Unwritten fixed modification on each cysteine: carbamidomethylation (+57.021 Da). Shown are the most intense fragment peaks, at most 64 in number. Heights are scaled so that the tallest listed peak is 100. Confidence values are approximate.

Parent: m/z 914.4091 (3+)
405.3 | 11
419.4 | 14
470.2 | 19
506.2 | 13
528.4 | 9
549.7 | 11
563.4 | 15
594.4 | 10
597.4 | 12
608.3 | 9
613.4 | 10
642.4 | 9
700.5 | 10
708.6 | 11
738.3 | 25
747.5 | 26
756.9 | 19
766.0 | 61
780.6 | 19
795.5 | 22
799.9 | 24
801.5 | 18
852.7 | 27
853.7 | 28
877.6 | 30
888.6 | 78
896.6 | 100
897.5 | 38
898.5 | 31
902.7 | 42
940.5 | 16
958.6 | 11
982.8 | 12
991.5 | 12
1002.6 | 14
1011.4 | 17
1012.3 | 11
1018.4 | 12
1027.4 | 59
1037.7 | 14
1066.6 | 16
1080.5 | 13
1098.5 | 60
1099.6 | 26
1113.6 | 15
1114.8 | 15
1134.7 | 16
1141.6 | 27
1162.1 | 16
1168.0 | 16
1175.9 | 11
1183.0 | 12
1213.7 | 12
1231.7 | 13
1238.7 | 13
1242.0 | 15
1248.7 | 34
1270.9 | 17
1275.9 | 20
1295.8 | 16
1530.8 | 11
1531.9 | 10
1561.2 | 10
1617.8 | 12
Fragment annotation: 888.6 (b9-H2O); 766.0 (b15++); 1098.5 (y10); 1027.4 (y9); 1248.7 (b12); 1141.6 (y22++); 1099.6 (y10 isotope); 747.5 (y14++); 756.9 (b15-H2O++); 780.6 (y7); 1162.1 (b23++); 940.5 (y8); 1134.7 (b11); 563.4 (y5); 1002.6 (b10-NH3); 419.4 (y3); 1080.5 (y10-H2O); 506.2 (y4); 982.8 (y18++); 1530.8 (b15); 1531.9 (b15 isotope); 613.4 (b7-H2O)
Likeliest peptide: QSLMGGGFQIDNPNAIASCGCGSSFR[Label:13C(6)15N(4)] (fairly high, 90%)
Modifications: a heavy SILAC label on R26
Intensity explained: 42%
Observed mass: 2740.205 Da

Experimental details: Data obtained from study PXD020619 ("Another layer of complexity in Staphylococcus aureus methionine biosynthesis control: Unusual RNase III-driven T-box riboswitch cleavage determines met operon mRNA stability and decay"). The material is from Staphylococcus aureus subsp. aureus str. Newman. The sample: strain: Newman; material: cells; medium: chemically defined medium without methionine; treatment: methionine addition after methionine deprivation; dose: 10 mM methionine. Digestion of the proteins employed trypsin. Expect fragment mass errors of up to 0.5 m/z.